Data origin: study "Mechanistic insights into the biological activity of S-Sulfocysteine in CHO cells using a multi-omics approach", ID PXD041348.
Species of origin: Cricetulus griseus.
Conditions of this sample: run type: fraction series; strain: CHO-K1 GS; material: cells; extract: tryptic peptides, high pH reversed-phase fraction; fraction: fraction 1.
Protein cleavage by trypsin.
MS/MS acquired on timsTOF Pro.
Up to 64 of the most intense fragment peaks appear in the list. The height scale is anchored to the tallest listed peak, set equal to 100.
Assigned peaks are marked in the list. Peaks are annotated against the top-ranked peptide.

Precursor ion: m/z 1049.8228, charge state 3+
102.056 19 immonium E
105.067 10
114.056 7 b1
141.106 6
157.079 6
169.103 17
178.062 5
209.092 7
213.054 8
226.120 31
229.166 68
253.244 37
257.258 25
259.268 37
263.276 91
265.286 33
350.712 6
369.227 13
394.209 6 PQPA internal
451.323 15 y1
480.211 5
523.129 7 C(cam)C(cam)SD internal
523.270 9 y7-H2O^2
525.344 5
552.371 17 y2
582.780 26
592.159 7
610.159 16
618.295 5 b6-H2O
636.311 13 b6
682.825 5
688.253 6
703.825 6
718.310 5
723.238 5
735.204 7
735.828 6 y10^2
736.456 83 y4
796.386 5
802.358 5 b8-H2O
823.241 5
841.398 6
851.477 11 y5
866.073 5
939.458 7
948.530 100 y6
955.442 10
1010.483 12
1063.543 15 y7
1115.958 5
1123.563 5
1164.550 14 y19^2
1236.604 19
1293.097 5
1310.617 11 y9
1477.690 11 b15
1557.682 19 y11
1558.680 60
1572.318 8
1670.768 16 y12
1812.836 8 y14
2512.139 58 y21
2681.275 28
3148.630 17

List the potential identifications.
* (ac)-AEPQPAPSGLTDEAAISC(cam)C(cam)SDPDPSTK(tmtpro) (99%)